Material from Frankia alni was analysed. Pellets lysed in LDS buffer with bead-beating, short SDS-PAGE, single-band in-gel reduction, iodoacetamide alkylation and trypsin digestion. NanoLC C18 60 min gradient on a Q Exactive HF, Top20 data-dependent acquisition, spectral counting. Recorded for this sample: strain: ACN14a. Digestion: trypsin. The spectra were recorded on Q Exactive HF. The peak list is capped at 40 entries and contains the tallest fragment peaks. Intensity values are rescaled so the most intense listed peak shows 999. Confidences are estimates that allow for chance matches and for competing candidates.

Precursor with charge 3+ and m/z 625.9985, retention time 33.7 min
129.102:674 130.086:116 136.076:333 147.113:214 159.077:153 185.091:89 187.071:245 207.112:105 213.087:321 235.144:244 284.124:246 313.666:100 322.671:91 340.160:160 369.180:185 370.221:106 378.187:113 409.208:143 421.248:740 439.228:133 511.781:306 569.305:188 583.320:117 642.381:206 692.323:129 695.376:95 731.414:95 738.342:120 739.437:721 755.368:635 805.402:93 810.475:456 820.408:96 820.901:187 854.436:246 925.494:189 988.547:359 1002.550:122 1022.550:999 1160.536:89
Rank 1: GETKPNQVPDAPPVDLAK
Assignment confidence: very likely
Modified residues: none | Error: -0.1 ppm | Share of listed intensity explained: 68% | Backbone bonds with an ion: 8 of 17 | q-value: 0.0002 | Protein match: ATP-dependent protease, Hsp 100, part of multi-chaperone system with DnaK, DnaJ, and GrpE (clpB, Q0RB85) | Protein's organism: Frankia alni | Observed mass: 1874.974 Da | Stretches of unproven order: G1-E2, T3-Q7, P13-A17
Marked peaks:
y1 +K 147.113
y6 642.381
y7 +P 739.437
y7++ 370.221
y8 +A 810.475
y9 +D 925.494
y10 +P 1022.550
y10++ 511.781
b2 +GE 187.071
b7 755.368
b7++ 378.187
b8 +V 854.436
y1-H2O 129.102
y1-NH3 130.086
b7-NH3 738.342
b7-H2O++ 369.180
a2 159.077
internal-PD-CO 185.091
internal-PD 213.087
internal-PDA 284.124
internal-PNQ 340.160
internal-PPVD 409.208
internal-PNQV 439.228